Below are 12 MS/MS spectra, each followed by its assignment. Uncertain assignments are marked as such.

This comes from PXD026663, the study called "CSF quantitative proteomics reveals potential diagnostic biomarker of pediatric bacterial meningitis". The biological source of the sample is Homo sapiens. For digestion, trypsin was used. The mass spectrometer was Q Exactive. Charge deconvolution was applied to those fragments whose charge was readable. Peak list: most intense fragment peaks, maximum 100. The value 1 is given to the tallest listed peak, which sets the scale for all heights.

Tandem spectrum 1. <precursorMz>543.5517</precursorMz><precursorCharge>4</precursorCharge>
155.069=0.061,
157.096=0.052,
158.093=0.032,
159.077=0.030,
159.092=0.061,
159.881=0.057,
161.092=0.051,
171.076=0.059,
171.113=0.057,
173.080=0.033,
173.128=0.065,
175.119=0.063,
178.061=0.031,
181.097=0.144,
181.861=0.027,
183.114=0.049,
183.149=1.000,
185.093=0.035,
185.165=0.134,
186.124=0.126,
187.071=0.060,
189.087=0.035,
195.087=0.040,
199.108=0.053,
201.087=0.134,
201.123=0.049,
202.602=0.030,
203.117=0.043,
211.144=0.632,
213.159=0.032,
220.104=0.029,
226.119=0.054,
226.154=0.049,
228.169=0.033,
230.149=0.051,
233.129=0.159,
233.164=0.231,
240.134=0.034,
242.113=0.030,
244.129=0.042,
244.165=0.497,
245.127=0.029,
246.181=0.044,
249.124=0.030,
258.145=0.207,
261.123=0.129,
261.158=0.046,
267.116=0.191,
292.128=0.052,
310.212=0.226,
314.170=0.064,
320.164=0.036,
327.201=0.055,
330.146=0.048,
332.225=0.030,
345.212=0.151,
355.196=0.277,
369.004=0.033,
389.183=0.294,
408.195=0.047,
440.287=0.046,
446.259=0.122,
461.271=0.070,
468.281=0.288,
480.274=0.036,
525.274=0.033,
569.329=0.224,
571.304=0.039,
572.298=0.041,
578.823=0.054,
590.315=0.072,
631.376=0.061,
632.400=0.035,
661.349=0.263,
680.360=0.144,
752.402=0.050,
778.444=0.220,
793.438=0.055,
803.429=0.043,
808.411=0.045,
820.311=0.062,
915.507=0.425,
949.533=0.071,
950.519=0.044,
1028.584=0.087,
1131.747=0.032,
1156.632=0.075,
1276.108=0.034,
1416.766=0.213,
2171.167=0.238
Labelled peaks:
226.154: y2-18
230.149: a3
240.134: b3-18
244.165: y2
258.145: b3
310.212: int(PIV)
327.201: y3-18
345.212: y3
355.196: b4
389.183: int(PYQ)
440.287: a5
468.281: b5
578.823: y9(2+)
631.376: y5
752.402: y12(2+)
778.444: y6
915.507: y7
1028.584: y8
1156.632: y9
1416.766: y11
Candidate peptides:
1. SGIPIVTSPYQIHFTK(cam)TPK - moderate, 70%

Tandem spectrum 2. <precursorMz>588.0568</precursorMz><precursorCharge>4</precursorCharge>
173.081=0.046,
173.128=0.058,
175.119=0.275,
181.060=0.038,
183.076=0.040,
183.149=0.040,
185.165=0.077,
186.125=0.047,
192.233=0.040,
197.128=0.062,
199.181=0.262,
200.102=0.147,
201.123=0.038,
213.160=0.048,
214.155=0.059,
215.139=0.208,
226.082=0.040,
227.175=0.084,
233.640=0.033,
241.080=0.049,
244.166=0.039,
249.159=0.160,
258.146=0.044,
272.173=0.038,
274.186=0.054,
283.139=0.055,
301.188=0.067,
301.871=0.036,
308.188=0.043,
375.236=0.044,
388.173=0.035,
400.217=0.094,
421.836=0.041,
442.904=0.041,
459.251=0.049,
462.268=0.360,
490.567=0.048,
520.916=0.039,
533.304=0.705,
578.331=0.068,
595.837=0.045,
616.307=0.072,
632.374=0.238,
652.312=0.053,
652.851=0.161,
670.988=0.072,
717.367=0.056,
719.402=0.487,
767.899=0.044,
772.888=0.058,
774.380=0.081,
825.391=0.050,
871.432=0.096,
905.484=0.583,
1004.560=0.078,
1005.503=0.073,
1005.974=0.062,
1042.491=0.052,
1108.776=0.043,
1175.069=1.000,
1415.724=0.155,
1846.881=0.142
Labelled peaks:
173.128: int(TV-28)
175.119: y1
186.125: int(KG)
201.123: int(TV)
215.139: a2
258.146: y5-18(2+)
274.186: y2
375.236: y3
400.217: int(N(deam)GKV)
462.268: y4
533.304: y5
632.374: y6
652.851: y12(2+)
717.367: y13(2+)
719.402: y7
772.888: y14-17(2+)
905.484: y8
1004.560: y9
1415.724: y13-18
Candidate peptides:
1. ELKGVSSSQEN(deam)GKVWSVASTVR - strong, 90%
Calculated mass: 2348.1972 Da | Bonds covered: 11 of 21

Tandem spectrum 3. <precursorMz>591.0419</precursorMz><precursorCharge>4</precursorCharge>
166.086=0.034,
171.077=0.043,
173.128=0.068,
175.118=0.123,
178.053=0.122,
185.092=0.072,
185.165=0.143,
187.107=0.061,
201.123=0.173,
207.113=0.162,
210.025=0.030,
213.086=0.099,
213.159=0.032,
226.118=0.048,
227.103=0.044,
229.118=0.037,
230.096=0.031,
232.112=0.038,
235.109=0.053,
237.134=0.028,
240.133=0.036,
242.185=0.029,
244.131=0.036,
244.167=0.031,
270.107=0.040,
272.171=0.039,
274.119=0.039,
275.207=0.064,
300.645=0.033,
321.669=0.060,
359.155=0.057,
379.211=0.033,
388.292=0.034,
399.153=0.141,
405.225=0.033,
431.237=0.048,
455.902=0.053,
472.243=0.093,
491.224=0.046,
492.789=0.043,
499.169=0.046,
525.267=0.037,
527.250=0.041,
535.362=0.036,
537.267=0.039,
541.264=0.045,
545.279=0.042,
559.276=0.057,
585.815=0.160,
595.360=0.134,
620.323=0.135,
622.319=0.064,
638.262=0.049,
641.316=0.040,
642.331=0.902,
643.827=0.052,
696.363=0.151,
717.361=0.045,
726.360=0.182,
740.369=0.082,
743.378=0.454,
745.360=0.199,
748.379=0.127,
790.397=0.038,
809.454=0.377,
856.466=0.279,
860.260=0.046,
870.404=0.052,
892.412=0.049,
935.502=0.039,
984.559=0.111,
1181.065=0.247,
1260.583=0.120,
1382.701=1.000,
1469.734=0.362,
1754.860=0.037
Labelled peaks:
171.077: b3-18(2+)
173.128: int(IS-28)
175.118: y1
185.092: int(SP)
201.123: int(IS)
207.113: int(FS-28)
213.086: int(PN(deam))
226.118: b2-18
227.103: b2-17
229.118: int(DI)
235.109: int(FS)
242.185: int(KL)
244.131: b2
270.107: int(PN(deam)G)
274.119: int(SW)
321.669: y5(2+)
359.155: b3
399.153: int(PN(deam)GE)
431.237: y3
472.243: b4
492.789: y8(2+)
527.250: int(PN(deam)GEK)
541.264: b5-18
545.279: y4
559.276: b5
585.815: y10(2+)
642.331: y5
717.361: a6
726.360: y6-17
743.378: y6
745.360: b6
856.466: y7
892.412: b7
984.559: y8
1382.701: y12
1469.734: y13
Candidate peptides:
1. DKDISWFSPN(deam)GEKLTPNQQR - strong, 90%
Calculated mass: 2360.1397 Da | Bonds covered: 15 of 19

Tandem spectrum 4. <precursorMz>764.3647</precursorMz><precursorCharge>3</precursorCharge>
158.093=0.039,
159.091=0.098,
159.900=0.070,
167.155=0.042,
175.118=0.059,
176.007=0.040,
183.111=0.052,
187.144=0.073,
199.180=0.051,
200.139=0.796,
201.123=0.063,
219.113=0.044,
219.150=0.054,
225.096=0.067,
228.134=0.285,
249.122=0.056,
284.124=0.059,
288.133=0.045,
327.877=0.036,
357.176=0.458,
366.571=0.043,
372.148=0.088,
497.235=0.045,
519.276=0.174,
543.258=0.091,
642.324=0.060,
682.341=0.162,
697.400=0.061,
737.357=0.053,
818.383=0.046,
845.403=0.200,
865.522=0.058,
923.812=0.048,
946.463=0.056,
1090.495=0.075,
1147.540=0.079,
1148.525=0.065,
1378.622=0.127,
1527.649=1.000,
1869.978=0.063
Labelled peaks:
159.091: imm. W
183.111: int(IS-18)
200.139: a2
201.123: int(IS)
228.134: b2
357.176: b3
519.276: y5
543.258: b4
642.324: b5
682.341: y6
737.357: y15-18(2+)
845.403: y7
946.463: y8
1090.495: y10
1147.540: y11
1378.622: y14
Candidate peptides:
1. (cam)-GLEWVSAISGSGGSTYYADSVK - moderate, 75%

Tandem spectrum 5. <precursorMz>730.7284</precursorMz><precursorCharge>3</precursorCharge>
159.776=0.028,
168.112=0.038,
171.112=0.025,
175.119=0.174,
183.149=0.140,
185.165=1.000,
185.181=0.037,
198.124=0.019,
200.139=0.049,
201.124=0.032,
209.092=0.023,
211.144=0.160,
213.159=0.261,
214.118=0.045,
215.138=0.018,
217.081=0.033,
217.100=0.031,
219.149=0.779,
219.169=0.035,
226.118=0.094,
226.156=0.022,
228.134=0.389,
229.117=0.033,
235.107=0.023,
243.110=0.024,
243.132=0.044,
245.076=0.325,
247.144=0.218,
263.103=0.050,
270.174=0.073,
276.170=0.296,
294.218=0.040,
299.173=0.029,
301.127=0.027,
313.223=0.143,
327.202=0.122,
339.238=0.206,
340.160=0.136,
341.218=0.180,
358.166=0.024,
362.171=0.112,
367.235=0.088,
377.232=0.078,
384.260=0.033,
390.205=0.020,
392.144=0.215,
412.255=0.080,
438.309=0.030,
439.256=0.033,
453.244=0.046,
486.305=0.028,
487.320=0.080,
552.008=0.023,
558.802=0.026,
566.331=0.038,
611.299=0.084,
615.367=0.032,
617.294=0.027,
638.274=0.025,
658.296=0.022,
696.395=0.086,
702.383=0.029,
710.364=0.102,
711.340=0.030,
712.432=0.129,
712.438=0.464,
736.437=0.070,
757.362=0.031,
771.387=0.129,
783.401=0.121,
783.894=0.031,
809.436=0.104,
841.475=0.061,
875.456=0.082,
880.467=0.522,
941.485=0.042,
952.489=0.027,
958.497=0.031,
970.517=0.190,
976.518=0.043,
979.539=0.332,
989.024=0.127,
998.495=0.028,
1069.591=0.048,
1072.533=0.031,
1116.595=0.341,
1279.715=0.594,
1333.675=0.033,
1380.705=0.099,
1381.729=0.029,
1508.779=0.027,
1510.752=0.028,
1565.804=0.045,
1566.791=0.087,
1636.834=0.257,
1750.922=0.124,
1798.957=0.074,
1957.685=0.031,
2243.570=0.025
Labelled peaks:
175.119: y1
185.165: a2
213.159: b2
228.134: int(IGG)
327.202: b4
341.218: int(IGGL)
558.802: y9(2+)
611.299: y4
710.364: y5
783.401: y13(2+)
809.436: y6
875.456: y15(2+)
880.467: y7
979.539: y8
989.024: y18(2+)
1116.595: y9
1380.705: y11
1508.779: y12
1565.804: y13
1636.834: y14
Candidate peptides:
1. VIGGLLAGQTYHVAVVC(cam)YLR as its M+1 isotope - strong, 85%
Calculated mass: 2188.1827 Da | Bonds covered: 14 of 19

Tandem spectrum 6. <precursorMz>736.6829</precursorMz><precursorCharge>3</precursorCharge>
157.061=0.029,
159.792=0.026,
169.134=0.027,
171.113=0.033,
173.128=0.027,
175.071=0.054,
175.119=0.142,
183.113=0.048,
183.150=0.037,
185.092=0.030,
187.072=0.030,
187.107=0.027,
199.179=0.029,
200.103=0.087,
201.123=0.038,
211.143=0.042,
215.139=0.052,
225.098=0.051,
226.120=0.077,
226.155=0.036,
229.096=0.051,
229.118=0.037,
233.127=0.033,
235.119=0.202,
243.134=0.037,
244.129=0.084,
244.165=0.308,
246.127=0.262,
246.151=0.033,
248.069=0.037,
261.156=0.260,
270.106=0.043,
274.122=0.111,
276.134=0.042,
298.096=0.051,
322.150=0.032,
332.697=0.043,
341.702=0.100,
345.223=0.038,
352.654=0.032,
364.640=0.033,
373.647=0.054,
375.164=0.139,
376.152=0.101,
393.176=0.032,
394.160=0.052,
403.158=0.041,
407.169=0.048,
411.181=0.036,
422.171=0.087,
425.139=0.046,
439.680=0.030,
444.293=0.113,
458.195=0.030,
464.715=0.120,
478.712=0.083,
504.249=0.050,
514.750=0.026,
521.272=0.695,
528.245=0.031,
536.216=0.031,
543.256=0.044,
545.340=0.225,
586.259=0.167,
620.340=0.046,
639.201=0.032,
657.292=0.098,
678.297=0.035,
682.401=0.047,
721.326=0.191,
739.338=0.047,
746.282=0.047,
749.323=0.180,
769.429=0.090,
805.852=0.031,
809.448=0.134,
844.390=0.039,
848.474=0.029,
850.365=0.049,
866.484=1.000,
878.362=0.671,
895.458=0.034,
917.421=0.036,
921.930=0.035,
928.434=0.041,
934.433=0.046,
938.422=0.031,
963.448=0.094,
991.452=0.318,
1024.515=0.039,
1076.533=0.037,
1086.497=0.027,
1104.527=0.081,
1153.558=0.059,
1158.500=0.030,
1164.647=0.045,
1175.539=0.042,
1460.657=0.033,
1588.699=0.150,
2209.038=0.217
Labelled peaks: nothing assigned
Candidate peptides: not identified

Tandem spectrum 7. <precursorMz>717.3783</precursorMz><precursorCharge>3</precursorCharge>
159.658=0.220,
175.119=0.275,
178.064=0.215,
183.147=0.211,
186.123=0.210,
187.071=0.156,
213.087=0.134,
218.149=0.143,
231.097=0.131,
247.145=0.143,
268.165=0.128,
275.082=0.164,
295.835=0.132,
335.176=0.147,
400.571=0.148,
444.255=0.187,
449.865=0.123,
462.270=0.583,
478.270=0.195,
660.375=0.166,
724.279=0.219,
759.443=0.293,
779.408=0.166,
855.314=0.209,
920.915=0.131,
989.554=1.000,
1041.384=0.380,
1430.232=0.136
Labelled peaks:
186.123: b1
268.165: int(PLG)
275.082: int(NC(cam))
444.255: b3-18
462.270: b3
478.270: y4
660.375: b5
759.443: b6
779.408: y7
989.554: y9
Candidate peptides:
1. (cam)-KIYPTVNC(cam)QPLGMISLMK - very weak, 30%
2. K(cam)IYPTVNC(cam)QPLGMISLMK - very weak, 10%

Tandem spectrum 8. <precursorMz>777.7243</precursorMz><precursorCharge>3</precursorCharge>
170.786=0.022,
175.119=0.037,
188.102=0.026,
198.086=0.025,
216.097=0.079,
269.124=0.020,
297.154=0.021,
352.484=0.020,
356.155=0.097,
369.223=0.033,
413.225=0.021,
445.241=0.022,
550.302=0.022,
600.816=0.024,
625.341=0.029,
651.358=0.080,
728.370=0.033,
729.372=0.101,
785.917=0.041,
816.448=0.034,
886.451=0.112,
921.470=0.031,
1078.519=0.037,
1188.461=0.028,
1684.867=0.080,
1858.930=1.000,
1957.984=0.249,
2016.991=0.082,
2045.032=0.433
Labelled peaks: nothing assigned
Candidate peptides: no peptide assigned

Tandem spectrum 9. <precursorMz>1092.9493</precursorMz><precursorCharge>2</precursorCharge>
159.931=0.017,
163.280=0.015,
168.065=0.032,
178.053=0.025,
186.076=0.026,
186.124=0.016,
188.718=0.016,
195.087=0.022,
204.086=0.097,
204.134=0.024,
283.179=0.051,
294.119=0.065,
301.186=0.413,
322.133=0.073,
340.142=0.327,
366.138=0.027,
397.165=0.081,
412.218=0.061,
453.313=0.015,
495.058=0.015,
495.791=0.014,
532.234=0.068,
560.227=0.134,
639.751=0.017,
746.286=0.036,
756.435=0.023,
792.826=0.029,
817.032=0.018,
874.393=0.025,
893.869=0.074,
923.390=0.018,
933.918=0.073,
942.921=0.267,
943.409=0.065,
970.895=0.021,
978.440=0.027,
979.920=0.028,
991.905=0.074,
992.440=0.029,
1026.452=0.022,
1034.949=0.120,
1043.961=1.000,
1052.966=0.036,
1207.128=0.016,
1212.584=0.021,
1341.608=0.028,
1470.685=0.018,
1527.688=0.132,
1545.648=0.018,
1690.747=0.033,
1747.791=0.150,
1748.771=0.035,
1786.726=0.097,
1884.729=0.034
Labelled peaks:
186.124: y2-18
195.087: int(HG)
204.134: y2
301.186: y3
322.133: b3-18
340.142: b3
397.165: b4
412.218: y4-18
532.234: a5
560.227: b5
746.286: b7
756.435: y7
874.393: y16-98(2+)
893.869: b16-98(2+)
923.390: y16(2+)
942.921: y17-98(2+)
970.895: b18-98(2+)
978.440: y18-98(2+)
991.905: y17(2+)
1043.961: precursor-98(2+)
1212.584: y11-98
1341.608: y12-98
1470.685: y13-98
1527.688: y14-98
1690.747: y15-98
1747.791: y16-98
1786.726: b16-98
1884.729: b16
Candidate peptides:
1. MAHGYGEES(ph)EEERGLEPGK - strong, 90%
Calculated mass: 2183.8831 Da | Bonds covered: 8 of 18 | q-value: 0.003

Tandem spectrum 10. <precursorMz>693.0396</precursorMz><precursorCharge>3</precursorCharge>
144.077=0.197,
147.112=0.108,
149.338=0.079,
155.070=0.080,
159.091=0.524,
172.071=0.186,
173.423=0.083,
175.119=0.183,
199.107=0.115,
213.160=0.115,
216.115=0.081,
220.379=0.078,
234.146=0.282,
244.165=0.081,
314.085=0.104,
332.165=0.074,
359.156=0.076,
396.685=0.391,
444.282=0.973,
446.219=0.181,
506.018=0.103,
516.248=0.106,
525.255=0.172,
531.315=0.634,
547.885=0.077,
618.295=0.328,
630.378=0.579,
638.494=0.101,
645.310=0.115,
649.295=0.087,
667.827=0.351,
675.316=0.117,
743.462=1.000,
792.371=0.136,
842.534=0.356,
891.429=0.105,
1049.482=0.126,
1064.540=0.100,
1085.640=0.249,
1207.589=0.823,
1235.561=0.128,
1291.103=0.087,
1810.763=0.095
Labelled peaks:
144.077: a2
147.112: y1
159.091: imm. W
172.071: b2
213.160: int(VL)
234.146: y2
332.165: b6(2+)
396.685: b7(2+)
444.282: y4
446.219: b8(2+)
516.248: b10-18(2+)
525.255: b10(2+)
531.315: y5
618.295: b11(2+)
630.378: y6
645.310: b6-18
667.827: b12(2+)
743.462: y7
792.371: b7
842.534: y8
891.429: b8
1049.482: b10
1085.640: y10
1207.589: a11
1235.561: b11
Candidate peptides:
1. (cam)-GGPEKHEVTGWVLVSPLSK - weak, 60%
2. GGPEKH(cam)EVTGWVLVSPLSK - very weak, 5%

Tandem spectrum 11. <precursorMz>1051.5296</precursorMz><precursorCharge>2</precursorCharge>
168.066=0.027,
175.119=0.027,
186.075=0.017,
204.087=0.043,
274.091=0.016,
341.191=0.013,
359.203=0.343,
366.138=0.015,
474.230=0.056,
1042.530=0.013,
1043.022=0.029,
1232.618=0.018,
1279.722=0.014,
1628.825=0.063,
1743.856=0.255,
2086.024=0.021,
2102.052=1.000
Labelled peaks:
175.119: y1
341.191: y3-18
359.203: y3
474.230: y4
1042.530: precursor-18(2+)
1043.022: precursor-17(2+)
1232.618: b11
1628.825: b15
1743.856: b16
2102.052: precursor
Candidate peptides:
1. ISWLTNGVPIEIAPDDPSR, carrying a sodium ion in place of a proton (+21.982 Da) at an undetermined site - weak, 40%

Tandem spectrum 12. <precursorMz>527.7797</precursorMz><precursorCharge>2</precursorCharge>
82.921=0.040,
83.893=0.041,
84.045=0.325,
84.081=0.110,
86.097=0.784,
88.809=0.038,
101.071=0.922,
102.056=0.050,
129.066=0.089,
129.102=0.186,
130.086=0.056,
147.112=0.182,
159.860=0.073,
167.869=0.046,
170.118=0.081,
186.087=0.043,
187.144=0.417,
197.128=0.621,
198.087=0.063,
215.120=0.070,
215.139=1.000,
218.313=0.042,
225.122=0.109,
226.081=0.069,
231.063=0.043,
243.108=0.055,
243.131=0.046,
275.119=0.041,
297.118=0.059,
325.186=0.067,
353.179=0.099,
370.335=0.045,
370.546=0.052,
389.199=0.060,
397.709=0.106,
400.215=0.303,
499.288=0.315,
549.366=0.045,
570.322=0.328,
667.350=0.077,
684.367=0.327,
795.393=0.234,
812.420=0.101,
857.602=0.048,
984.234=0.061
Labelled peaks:
84.045: imm. E-18
84.081: imm. K-17
86.097: imm. L/I
101.071: imm. Q
102.056: a1
129.102: y1-18
130.086: y1-17
147.112: y1
186.087: int(NA)
215.139: a2
225.122: b2-18
243.108: int(QN)
243.131: b2
353.179: b3-18
400.215: y4
499.288: y5
570.322: y6
667.350: y7-17
684.367: y7
795.393: y8-17
812.420: y8
Candidate peptides:
1. EIQNAVN(-nh3)GVK - moderate, 70%